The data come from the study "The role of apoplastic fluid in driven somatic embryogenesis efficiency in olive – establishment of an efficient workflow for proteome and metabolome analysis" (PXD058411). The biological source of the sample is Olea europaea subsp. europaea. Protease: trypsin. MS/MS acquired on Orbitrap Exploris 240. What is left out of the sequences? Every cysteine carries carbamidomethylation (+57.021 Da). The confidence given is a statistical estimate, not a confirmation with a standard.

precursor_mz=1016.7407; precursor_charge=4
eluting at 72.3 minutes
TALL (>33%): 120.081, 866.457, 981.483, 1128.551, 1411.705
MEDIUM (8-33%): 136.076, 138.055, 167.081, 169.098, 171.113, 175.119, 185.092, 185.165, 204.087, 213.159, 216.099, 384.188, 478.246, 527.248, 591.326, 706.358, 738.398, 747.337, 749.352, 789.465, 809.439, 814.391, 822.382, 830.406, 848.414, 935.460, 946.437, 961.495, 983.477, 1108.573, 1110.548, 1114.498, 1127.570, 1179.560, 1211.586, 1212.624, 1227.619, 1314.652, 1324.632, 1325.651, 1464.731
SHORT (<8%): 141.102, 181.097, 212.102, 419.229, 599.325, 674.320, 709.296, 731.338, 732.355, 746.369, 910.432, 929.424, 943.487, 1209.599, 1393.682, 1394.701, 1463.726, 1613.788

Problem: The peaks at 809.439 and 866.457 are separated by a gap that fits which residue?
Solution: For a gap of 57.018, the match is glycine (G), with residue mass 57.021.

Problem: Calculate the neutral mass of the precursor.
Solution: Take the m/z, subtract 1.00728, multiply what remains by 4, and you get 4062.934 Da.

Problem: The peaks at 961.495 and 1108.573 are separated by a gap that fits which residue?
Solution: The spacing comes out at 147.078. That corresponds to phenylalanine (F), residue mass 147.068.

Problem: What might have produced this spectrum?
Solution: GLFTSDQVLFTDPASQPTVNDFASNPSVFN[Deamidated]GAFITAMR (0.99)

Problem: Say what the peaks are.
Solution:
1128.551 y10
120.081 imm. F
981.483 y9
1411.705 y13
866.457 y8
848.414 b8
1227.619 y11
961.495 b9
384.188 int(PASQ)
167.081 int(PS-H2O)
738.398 y6
478.246 y4
527.248 int(PTVND)
706.358 y13++
175.119 y1
185.165 int(VL-CO)
809.439 y7
185.092 int(PS)
830.406 b8-H2O
749.352 b7
169.098 int(PA)
1314.652 y12
591.326 y5
213.159 int(VL)
1110.548 y10-H2O
1324.632 b12
1108.573 b10
216.099 int(SQ)
171.113 b2
731.338 b7-H2O
943.487 b9-H2O
141.102 int(PA-CO)
212.102 int(NP)
1393.682 y13-H2O
419.229 b4

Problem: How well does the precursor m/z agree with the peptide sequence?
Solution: The m/z calculates to 1016.7400, so the error is +0.7 ppm.

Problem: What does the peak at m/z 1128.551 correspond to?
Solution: That peak, m/z 1128.551, is y10: the last 10 residues (FNGAFITAMR), charge 1+.

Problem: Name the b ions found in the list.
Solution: b2, b4, b7, b8, b9, b10 and b12.

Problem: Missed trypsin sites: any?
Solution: No missed sites.